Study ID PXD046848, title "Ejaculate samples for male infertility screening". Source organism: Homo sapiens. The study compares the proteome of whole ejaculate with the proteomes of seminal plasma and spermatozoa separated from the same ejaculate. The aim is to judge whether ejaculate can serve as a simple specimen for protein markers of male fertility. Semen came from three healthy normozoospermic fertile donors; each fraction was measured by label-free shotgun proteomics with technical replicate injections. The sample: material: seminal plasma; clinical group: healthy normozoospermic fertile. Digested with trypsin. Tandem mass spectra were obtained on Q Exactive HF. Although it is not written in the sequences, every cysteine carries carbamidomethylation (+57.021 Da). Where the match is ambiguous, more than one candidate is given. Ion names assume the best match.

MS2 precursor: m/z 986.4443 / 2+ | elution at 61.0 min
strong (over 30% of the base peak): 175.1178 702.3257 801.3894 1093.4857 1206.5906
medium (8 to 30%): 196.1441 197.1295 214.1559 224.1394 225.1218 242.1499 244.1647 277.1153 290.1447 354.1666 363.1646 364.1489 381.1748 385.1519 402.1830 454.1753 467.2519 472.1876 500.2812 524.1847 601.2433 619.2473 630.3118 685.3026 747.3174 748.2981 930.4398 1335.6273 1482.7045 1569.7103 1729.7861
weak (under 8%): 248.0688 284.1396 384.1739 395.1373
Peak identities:
175.1178: y(1) +R
290.1447: y(2) +D
702.3257: y(5) +PWE
801.3894: y(6) +V
930.4398: y(7) +E
1093.4857: y(8) +Y
1206.5906: y(9) +I
1335.6273: y(10) +E
1482.7045: y(11) +F
1569.7103: y(12) +S
1729.7861: y(13) +C
242.1499: b(2) +QL
402.1830: b(3) +C
685.3026: y(5)-NH3
224.1394: b(2)-H2O
225.1218: b(2)-NH3
384.1739: b(3)-H2O
385.1519: b(3)-NH3
472.1876: b(4)-NH3
619.2473: b(5)-NH3
747.3174: b(6)-H2O
748.2981: b(6)-NH3
214.1559: a(2)
197.1295: int. VP
248.0688: int. CS
284.1396: int. PW
364.1489: int. SFE
395.1373: int. CSF
524.1847: int. CSFE
Candidate sequences:
1. QLCSFEIYEVPWEDR isolated at M+1 - highly likely
Modifications: only the fixed ones | Backbone bonds with an ion: 11 of 14 | Protein match: Cystatin-S (CST4, P01036) | Residues: 116-130 | Protein's organism: Homo sapiens | Precursor neutral mass: 1970.874 Da (M+1 peak) | Order taken from the database: Q1-L2, P11-E13